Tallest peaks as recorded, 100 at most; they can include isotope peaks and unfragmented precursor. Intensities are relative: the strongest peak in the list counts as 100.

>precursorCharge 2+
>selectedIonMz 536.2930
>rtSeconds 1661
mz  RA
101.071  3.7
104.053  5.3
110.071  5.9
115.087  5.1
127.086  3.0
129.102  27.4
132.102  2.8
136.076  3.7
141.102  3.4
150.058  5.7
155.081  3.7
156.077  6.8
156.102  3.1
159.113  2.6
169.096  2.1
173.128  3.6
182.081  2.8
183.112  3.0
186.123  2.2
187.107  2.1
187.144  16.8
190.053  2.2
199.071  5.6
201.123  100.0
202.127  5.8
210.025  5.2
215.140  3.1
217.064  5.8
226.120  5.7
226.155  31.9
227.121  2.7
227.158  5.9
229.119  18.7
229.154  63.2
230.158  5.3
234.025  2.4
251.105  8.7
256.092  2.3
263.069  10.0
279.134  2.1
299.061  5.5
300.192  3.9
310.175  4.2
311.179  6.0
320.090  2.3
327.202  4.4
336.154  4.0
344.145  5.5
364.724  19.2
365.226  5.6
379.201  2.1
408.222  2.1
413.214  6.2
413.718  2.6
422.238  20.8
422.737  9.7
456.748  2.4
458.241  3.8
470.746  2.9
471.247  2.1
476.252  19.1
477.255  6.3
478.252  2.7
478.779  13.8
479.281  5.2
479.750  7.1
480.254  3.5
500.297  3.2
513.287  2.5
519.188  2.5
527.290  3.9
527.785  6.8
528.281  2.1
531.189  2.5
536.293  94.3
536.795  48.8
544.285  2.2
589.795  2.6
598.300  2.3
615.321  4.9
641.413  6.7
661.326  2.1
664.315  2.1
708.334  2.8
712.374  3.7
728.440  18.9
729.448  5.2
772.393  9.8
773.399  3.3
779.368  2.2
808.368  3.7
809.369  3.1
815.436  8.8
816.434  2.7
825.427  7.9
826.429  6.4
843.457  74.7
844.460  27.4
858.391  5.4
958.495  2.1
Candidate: DIDSGRKAPL
ID confidence: 99%
Mods: none
Precursor error: -0.5 ppm
Bonds covered: 7 of 9
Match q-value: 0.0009
Protein match: Plasma membrane calcium-transporting ATPase 4 (ATP2B4, P23634)
Taxon: Homo sapiens
Observed mass: 1070.571 Da
Peak labels:
132.102: y1
141.102: AP-CO internal
169.096: AP internal
201.123: a2
202.127: a2 iso1
229.119: b2
229.154: y2
230.158: y2 iso1
300.192: y3
344.145: b3
364.724: y7^2
365.226: y7^2 iso1
413.214: b8-H2O^2
413.718: b8-H2O^2 iso1
422.238: y8^2
422.737: y8^2 iso1
470.746: b9^2
471.247: b9^2 iso1
478.779: y9^2
479.281: y9^2 iso1
527.290: precursor-H2O^2
536.293: precursor^2
536.795: precursor^2 iso1
641.413: y6
728.440: y7
729.448: y7 iso1
772.393: b7
773.399: b7 iso1
825.427: b8-H2O
826.429: b8-H2O iso1

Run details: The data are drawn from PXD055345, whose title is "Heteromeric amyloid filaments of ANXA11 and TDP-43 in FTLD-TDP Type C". The sample was obtained from Homo sapiens. The proteins had been digested by chymotrypsin. Acquisition: HCD on Q Exactive Plus.